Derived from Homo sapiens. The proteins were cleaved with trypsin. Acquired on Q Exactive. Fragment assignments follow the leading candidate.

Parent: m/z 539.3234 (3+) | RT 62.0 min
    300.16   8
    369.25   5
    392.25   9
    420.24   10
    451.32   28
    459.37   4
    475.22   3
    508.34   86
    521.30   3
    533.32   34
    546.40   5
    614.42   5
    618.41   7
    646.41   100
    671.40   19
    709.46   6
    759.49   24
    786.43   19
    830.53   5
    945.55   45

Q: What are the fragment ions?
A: {"451.32": "y1+ +K(tmtpro)", "508.34": "y2+ +G", "671.40": "y3+ +Y", "786.43": "y4+ +D", "420.24": "b1+ +(tmtpro)-D", "533.32": "b2+ +L", "646.41": "b3+ +I", "759.49": "b4+ +L", "830.53": "b5+ +A", "945.55": "b6+ +D", "392.25": "a1+", "618.41": "a3+", "300.16": "internal LAD"}

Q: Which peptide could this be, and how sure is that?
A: (tmtpro)-DLILADYGK(tmtpro)
Posterior probability: 0.99

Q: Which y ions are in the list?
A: y1, y2, y3 and y4.

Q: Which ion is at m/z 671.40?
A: That's y3+ at m/z 671.40, in other words the last 3 residues (YGK), charge 1+.

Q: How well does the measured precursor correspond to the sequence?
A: m/z calculated: 539.3232. Resulting error: +0.4 ppm.